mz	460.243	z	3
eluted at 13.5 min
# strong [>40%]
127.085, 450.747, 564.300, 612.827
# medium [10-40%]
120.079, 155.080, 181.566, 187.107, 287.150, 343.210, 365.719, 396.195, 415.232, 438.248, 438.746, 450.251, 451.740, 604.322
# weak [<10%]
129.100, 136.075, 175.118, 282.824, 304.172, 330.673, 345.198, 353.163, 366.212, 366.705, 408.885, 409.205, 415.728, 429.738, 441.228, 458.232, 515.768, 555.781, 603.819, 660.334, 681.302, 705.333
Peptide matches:
  GPPPQGDKSRSPR (0.99)
Calculated monoisotopic mass: 1377.7113 Da; Explained intensity: 50%; Cleavages seen: 6 of 12; Measured neutral mass: 1377.707 Da; Residues the ladder does not order: G1-P2, G6-D7, K8-P12
Peak labels: {"127.09": "a(2)", "155.08": "b(2)", "175.12": "y(1)", "365.72": "y(6)²⁺", "408.89": "y(11)³⁺", "451.74": "y(8)²⁺", "515.77": "y(9)²⁺", "555.78": "y(10)-NH3²⁺", "564.30": "y(10)²⁺", "603.82": "y(11)-H2O²⁺", "604.32": "y(11)-NH3²⁺", "612.83": "y(11)²⁺"}

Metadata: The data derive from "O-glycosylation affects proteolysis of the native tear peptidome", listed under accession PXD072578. Sampled organism(s): Homo sapiens. Sample details: material: tear fluid; extract: endogenous peptides (10 kDa filtrate). The peptides were not produced by a protease digestion step. Peptides were fragmented with HCD and the spectra were recorded on Orbitrap Eclipse.